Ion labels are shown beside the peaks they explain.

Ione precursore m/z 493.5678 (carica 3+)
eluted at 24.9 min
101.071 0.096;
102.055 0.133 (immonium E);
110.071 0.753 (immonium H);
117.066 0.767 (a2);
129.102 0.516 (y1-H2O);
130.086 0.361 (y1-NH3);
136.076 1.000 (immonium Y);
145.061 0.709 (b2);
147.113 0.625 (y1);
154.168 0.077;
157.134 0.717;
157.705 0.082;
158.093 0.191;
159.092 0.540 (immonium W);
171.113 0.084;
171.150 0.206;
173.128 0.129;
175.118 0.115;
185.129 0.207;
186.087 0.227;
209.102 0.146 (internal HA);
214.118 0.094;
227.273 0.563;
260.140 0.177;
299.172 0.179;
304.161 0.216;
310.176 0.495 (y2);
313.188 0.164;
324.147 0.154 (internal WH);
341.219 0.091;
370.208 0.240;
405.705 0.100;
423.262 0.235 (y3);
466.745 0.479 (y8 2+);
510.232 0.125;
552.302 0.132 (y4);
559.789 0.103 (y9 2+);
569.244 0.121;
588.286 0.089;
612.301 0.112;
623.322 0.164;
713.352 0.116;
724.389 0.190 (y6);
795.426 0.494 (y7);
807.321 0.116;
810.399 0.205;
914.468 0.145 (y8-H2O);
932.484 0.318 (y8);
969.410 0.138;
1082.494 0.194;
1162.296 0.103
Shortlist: {"SGDTWHATAELYK": "99%"}
Mods: none
Theoretical neutral mass: 1477.6838 Da
Error: -1.5 ppm
Share of listed intensity explained: 60%
Bond coverage: 9 of 12
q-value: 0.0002
Observed mass: 1477.682 Da
Order taken from the database: S1-G2, D3-T4, T8-A9

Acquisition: Protein cleavage by trypsin. Spectra were acquired by HCD fragmentation.